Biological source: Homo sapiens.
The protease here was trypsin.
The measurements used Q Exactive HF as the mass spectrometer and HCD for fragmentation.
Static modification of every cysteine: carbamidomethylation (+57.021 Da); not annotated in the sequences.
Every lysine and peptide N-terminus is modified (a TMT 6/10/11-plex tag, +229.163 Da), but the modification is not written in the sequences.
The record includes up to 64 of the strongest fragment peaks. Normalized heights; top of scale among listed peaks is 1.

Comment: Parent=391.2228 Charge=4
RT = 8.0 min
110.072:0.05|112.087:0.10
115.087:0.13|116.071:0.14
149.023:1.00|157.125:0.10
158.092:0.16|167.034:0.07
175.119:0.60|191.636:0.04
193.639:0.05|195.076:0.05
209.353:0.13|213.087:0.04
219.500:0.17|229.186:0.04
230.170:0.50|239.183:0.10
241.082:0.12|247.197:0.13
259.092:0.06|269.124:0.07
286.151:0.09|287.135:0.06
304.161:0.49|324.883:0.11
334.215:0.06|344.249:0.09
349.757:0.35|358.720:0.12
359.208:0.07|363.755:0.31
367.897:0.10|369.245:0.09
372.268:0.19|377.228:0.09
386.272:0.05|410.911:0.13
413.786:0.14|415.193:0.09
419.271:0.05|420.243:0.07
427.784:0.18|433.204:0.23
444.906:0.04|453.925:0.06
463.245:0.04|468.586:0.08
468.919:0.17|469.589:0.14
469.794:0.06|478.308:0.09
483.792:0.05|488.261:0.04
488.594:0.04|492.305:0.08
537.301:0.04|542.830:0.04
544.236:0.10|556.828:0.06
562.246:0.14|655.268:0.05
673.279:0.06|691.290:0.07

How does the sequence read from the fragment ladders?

The precursor, m/z 391.2228 with charge state 4+, has neutral mass 1560.862 Da.

Here is the y series, read from the C-terminus and starting from water plus a proton (19.018):
y1 175.119: +156.101 = R
y2 304.161: +129.042 = E
y3 433.204: +129.043 = E
y4 562.246: +129.042 = E
y5 691.290: +129.044 = E
Delta mass, final y ion to intact peptide (MH+): 870.58 = residues not identified by this step

Combined: [870.58 Da]EEEER. These steps give only the mass of each gap.

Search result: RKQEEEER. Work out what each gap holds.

870.58 = [+229.1629]-RK[+229.1629]Q (calculated 870.581)
Total: 1560.863 Da calculated, 1560.862 Da from the precursor.

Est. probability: 99%
Annotated peaks: 112.09 is imm R-NH3, 158.09 is y_1-NH3, 175.12 is y_1, 193.64 is b_1++, 230.17 is whole tag, 286.15 is y_2-H2O, 287.14 is y_2-NH3, 304.16 is y_2, 334.22 is b_4+++, 363.76 is b_2-NH3++, 372.27 is b_2++, 377.23 is b_5+++, 386.27 is b_1, 415.19 is y_3-H2O, 420.24 is b_6+++, 427.78 is b_3-NH3++, 433.20 is y_3, 492.31 is b_4-NH3++, 544.24 is y_4-H2O, 556.83 is b_5-NH3++, 562.25 is y_4, 673.28 is y_5-H2O, 691.29 is y_5